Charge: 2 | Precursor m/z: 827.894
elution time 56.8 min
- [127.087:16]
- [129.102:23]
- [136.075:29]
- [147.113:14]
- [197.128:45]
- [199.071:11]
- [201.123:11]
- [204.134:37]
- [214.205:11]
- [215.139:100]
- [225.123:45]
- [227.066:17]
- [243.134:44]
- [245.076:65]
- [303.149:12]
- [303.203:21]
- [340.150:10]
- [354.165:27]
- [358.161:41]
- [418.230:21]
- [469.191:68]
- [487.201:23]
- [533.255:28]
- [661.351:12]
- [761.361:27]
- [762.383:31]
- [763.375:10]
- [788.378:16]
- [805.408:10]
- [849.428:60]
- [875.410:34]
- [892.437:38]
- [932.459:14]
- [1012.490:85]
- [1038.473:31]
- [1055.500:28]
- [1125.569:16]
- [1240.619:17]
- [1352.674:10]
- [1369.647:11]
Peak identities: [(147.113, "y1"), (204.134, "y2"), (303.203, "y3"), (418.230, "y4"), (533.255, "y5"), (805.408, "y7"), (892.437, "y8"), (1055.500, "y9"), (763.375, "y13^2"), (243.134, "b2"), (487.201, "b4"), (129.102, "y1-H2O"), (788.378, "y7-NH3"), (875.410, "y8-NH3"), (1038.473, "y9-NH3"), (225.123, "b2-H2O"), (354.165, "b3-H2O"), (469.191, "b4-H2O"), (215.139, "a2"), (227.066, "ED-H2O internal"), (245.076, "ED internal"), (340.150, "LED-H2O internal"), (358.161, "LED internal"), (136.075, "imm. Y")]
Top hit: ELEDLYSTK(+43.01)DDVGK
Certainty: 0.80
Runners-up: none close
Precursor neutral mass: 1653.773 Da

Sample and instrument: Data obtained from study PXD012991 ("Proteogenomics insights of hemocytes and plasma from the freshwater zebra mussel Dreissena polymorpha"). Sample source (organism): Dreissena polymorpha. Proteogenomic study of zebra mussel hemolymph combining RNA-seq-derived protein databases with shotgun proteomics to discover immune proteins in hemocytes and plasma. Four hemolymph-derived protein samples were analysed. Protease: trypsin. Spectra were acquired on Q Exactive.